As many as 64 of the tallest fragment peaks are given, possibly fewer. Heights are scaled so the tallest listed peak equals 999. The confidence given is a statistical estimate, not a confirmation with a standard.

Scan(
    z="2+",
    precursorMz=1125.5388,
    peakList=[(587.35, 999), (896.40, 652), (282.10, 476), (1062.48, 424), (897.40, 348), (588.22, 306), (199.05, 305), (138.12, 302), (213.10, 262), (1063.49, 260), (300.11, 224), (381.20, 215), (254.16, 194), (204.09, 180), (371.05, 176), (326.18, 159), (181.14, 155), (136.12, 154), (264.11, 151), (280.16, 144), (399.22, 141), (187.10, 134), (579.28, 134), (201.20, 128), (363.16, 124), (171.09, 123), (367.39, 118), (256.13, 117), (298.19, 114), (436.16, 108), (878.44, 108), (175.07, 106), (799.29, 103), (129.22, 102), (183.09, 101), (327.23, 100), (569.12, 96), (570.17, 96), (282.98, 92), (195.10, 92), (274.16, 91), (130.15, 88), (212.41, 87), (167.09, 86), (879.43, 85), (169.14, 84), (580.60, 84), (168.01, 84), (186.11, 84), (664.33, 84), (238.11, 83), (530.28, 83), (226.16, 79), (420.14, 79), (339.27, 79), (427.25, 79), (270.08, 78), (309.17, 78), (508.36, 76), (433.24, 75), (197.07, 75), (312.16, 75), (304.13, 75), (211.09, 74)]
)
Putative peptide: TPTVPDLPGVLPS(+79.97)PPDGPEER
How sure: 99%
Modified residues: phosphorylation on S13
Elemental formula: C96H153N24O36P
Calculated monoisotopic mass: 2249.0617 Da
Precursor error: +0.6 ppm
Source protein: Protein MTSS 1 (Mtss1, Q8R1S4)
Protein positions: 624-644
Protein's organism: Mus musculus
Stretches of unproven order: T1-P2, P5-G9, V10-S13, P15-D16
Fragment matches: 171.09 (a2), 175.07 (y1), 181.14 (b2-18), 199.05 (b2), 282.10 (b3-18), 300.11 (b3), 304.13 (y2), 381.20 (b4-18), 399.22 (b4), 433.24 (y3), 530.28 (y4), 587.35 (y5), 588.22 (y5 iso1), 799.29 (y7), 878.44 (b9), 896.40 (y8), 897.40 (y8 iso1), 1062.48 (y10-98)

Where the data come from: The material is from Mus musculus. Run on Orbitrap Fusion Lumos. Fragment m/z values are accurate only to about 0.5.